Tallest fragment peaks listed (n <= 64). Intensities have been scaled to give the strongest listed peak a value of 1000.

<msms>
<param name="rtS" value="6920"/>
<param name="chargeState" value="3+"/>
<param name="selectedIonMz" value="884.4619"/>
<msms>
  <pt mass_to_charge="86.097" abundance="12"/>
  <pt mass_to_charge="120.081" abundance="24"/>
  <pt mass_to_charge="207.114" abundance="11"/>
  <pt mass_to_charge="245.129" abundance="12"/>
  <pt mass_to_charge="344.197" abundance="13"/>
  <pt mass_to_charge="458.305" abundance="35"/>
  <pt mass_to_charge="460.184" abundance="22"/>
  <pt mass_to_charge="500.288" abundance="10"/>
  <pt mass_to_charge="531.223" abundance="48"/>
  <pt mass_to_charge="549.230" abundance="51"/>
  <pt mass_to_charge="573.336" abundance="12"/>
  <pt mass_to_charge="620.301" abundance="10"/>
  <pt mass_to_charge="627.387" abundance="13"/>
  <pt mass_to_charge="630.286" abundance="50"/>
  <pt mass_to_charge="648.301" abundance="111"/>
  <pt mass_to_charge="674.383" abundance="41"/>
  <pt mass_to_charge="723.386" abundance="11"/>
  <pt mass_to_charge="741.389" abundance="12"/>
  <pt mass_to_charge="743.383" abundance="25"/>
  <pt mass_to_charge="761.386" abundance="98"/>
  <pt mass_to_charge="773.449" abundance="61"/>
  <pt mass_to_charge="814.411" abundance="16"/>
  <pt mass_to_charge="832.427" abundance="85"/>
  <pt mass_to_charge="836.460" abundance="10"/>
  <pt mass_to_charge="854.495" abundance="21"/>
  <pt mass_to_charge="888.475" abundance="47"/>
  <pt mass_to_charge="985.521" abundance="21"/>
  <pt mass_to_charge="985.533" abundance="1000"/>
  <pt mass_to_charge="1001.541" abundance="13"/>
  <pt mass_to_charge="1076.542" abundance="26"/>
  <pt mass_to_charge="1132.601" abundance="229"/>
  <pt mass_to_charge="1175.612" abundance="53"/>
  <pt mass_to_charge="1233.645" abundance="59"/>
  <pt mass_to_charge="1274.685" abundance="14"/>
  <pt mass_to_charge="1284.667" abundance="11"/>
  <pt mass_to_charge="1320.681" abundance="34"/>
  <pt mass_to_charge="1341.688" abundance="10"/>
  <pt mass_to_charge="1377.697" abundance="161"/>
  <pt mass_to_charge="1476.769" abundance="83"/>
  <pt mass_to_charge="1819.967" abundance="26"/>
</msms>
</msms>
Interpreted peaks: 458.305 (y_4), 573.336 (y_5), 674.383 (y_6), 773.449 (y_7), 888.475 (y_8), 985.533 (y_9), 1132.601 (y_10), 1233.645 (y_11), 1320.681 (y_12), 1377.697 (y_13), 1476.769 (y_14), 1819.967 (y_17), 549.230 (b_6), 648.301 (b_7), 761.386 (b_8), 832.427 (b_9), 1076.542 (b_11), 1175.612 (b_12), 1274.685 (b_13), 460.184 (b_5-H2O), 531.223 (b_6-H2O), 630.286 (b_7-H2O), 743.383 (b_8-H2O), 814.411 (b_9-H2O), 207.114 (a_2), 620.301 (a_7), 245.129 (int. PF), 344.197 (int. PFV), 500.288 (int. PFVVG), 86.097 (Imm-L/I), 120.081 (Imm-F)
Possible sequences:
1. SFDGAAVIAPFVVGSTFPDVTDIGIR | 0.99
Elemental formula: C122H187N29O37
Monoisotopic mass: 2650.3643 Da
Stretches of unproven order: S1-A6, P10-F11, I23-R26

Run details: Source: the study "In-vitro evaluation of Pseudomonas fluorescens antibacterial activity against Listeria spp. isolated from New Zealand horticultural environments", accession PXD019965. Species of origin: Pseudomonas fluorescens. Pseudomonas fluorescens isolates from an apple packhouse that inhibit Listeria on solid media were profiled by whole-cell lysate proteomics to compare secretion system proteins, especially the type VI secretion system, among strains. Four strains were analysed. The protease used was trypsin. Instrument: TripleTOF 6600.